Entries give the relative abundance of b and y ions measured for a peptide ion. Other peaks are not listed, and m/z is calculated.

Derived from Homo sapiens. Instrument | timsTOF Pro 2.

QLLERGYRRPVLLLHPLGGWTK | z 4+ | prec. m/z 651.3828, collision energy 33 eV
854.523 = 999 (b14^2+), 758.420 = 890 (y7), 379.713 = 718 (y7^2+),
923.052 = 656 (b15^2+), 661.367 = 546 (y6), 484.277 = 539 (b4),
895.478 = 515 (y8), 548.283 = 429 (y5)

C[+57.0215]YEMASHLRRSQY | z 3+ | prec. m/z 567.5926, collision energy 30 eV
689.338 = 999 (y11^2+), 624.817 = 456 (y10^2+), 770.870 = 365 (y12^2+),
559.297 = 255 (y9^2+), 523.778 = 153 (y8^2+), 324.101 = 150 (b2),
453.144 = 92 (b3), 480.262 = 44 (y7^2+), 355.191 = 31 (y5^2+),
553.273 = 25 (y4), 760.348 = 23 (b12^2+), 411.733 = 22 (y6^2+),
584.184 = 19 (b4), 652.803 = 17 (b10^2+), 397.172 = 15 (y3),
696.319 = 14 (b11^2+), 440.160 = 14 (b7^2+), 822.458 = 14 (y6),
574.752 = 13 (b9^2+), 1046.549 = 10 (y8), 1117.586 = 9 (y9),
655.221 = 9 (b5), 709.374 = 9 (y5), 879.312 = 8 (b7),
742.253 = 6 (b6), 1248.627 = 2 (y10)

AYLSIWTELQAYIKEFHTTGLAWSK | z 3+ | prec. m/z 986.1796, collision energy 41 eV
435.224 = 999 (b4), 348.192 = 962 (b3), 1205.115 = 925 (y20^2+),
940.489 = 836 (y16^2+), 1269.157 = 740 (b22^2+), 734.387 = 711 (b6),
235.108 = 695 (b2), 1362.197 = 681 (b23^2+), 1305.174 = 674 (y22^2+),
548.308 = 666 (b5), 1261.658 = 658 (y21^2+), 574.298 = 651 (y10^2+),
905.475 = 644 (b15^2+), 876.459 = 629 (y15^2+), 964.477 = 614 (b8),
1361.716 = 570 (y23^2+), 835.435 = 415 (b7), 1112.076 = 415 (y19^2+),
1205.620 = 378 (b10), 1061.552 = 289 (y18^2+), 1147.589 = 266 (y10),
759.409 = 244 (y13^2+), 491.261 = 229 (y4), 863.462 = 170 (y8)

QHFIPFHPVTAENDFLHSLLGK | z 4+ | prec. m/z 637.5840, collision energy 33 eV
317.218 = 999 (y3), 327.700 = 932 (y6^2+), 413.193 = 932 (b3),
820.936 = 854 (y15^2+), 454.232 = 841 (b7^2+), 770.398 = 829 (b6),
636.833 = 823 (y11^2+), 722.875 = 805 (y13^2+), 907.457 = 793 (b7),
767.477 = 757 (y7), 817.392 = 702 (b14^2+), 572.311 = 678 (y10^2+),
457.777 = 672 (y8^2+), 526.277 = 672 (b4), 1011.526 = 654 (y18^2+),
384.242 = 623 (y7^2+), 772.409 = 618 (y14^2+), 430.302 = 605 (y4),
266.125 = 581 (b2), 654.393 = 581 (y6), 552.293 = 575 (b9^2+),
638.335 = 545 (b11^2+), 672.351 = 533 (y12^2+), 623.330 = 497 (b5),
914.546 = 497 (y8), 759.878 = 484 (b13^2+), 1204.626 = 448 (b10),
889.465 = 218 (y16^2+), 517.334 = 67 (y5)

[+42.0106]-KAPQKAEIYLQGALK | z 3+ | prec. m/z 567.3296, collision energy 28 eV
765.438 = 999 (y14^2+), 729.919 = 250 (y13^2+), 685.377 = 190 (b12^2+),
720.896 = 112 (b13^2+), 315.203 = 82 (y6^2+), 777.438 = 82 (b14^2+),
242.150 = 65 (b2), 656.867 = 65 (b11^2+), 592.837 = 57 (b10^2+),
260.197 = 38 (y2), 331.234 = 27 (y3)

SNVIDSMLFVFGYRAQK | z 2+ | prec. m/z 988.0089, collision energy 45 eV
1228.684 = 999 (y10), 202.082 = 985 (b2), 860.418 = 806 (b8),
722.394 = 799 (y6), 502.310 = 785 (y4), 869.463 = 735 (y7),
1115.600 = 571 (y9), 747.334 = 564 (b7), 1007.487 = 535 (b9),
301.151 = 507 (b3), 616.294 = 507 (b6), 529.262 = 407 (b5),
1446.756 = 378 (y12), 665.373 = 364 (y5), 968.531 = 350 (y8),
1106.555 = 328 (b10), 1253.623 = 243 (b11), 1674.867 = 157 (y14),
1359.724 = 78 (y11), 1561.783 = 78 (y13)

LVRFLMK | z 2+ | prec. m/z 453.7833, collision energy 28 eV
760.454 = 999 (b6), 629.413 = 870 (b5), 278.153 = 451 (y2),
694.407 = 418 (y5), 516.329 = 387 (b4), 369.261 = 339 (b3),
538.306 = 295 (y4), 793.475 = 222 (y6), 213.160 = 167 (b2),
391.237 = 98 (y3)

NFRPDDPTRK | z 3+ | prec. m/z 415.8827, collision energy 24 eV
492.765 = 999 (y8^2+), 501.314 = 796 (y4), 373.167 = 768 (b6^2+),
251.161 = 728 (y4^2+), 303.214 = 728 (y2), 404.262 = 705 (y3),
550.268 = 660 (b9^2+), 418.220 = 638 (b3), 616.341 = 626 (y5),
745.326 = 553 (b6), 731.368 = 547 (y6), 828.421 = 463 (y7),
630.299 = 451 (b5), 566.299 = 390 (y9^2+)

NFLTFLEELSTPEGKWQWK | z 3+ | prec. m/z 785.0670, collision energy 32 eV
375.203 = 999 (b3), 865.941 = 957 (y14^2+), 939.475 = 835 (y15^2+),
623.814 = 798 (y10^2+), 744.878 = 756 (y12^2+), 529.775 = 729 (y8^2+),
580.298 = 660 (y9^2+), 476.250 = 581 (b4), 623.319 = 565 (b5),
809.399 = 518 (y13^2+), 989.999 = 491 (y16^2+), 1046.541 = 407 (y17^2+),
736.403 = 396 (b6), 832.446 = 375 (y6), 1159.589 = 370 (y9),
1058.542 = 317 (y8), 775.425 = 301 (y5), 1246.621 = 259 (y10),
865.445 = 222 (b7)

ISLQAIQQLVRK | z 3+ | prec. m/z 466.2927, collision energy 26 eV
598.877 = 999 (y10^2+), 542.335 = 859 (y9^2+), 625.883 = 771 (b11^2+),
642.393 = 754 (y11^2+), 643.425 = 689 (y5), 626.387 = 596 (b6),
478.306 = 549 (y8^2+), 1083.663 = 549 (y9), 771.484 = 508 (y6),
515.366 = 467 (y4), 955.605 = 432 (y8), 884.568 = 374 (y7),
1094.657 = 345 (b10), 754.446 = 333 (b7), 402.282 = 164 (y3)

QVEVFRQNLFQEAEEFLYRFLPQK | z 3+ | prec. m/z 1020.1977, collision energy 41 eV
924.450 = 999 (b15^2+), 606.350 = 741 (y9^2+), 372.224 = 719 (y3),
1114.600 = 568 (b9), 1001.516 = 553 (b8), 1344.184 = 515 (b21^2+),
951.541 = 439 (y7), 485.308 = 416 (y4), 1456.740 = 356 (b23^2+),
1287.642 = 220 (b20^2+), 1211.693 = 212 (y9)

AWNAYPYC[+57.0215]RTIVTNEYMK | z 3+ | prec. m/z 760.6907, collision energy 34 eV
837.903 = 999 (y13^2+), 920.428 = 613 (b15^2+), 919.434 = 518 (y14^2+),
1011.974 = 484 (y16^2+), 789.376 = 426 (y12^2+), 372.167 = 423 (b3),
997.502 = 260 (y8), 278.153 = 233 (y2), 258.124 = 211 (b2),
606.267 = 211 (b5), 954.953 = 172 (y15^2+), 1098.550 = 159 (y9),
785.350 = 147 (y6), 443.204 = 120 (b4), 884.418 = 64 (y7)

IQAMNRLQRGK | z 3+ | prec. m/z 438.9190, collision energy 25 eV
537.303 = 999 (y9^2+), 601.333 = 664 (y10^2+), 501.785 = 412 (y8^2+),
436.265 = 356 (y7^2+), 556.311 = 325 (b9^2+), 379.243 = 310 (y6^2+),
488.294 = 225 (y4), 601.378 = 109 (y5)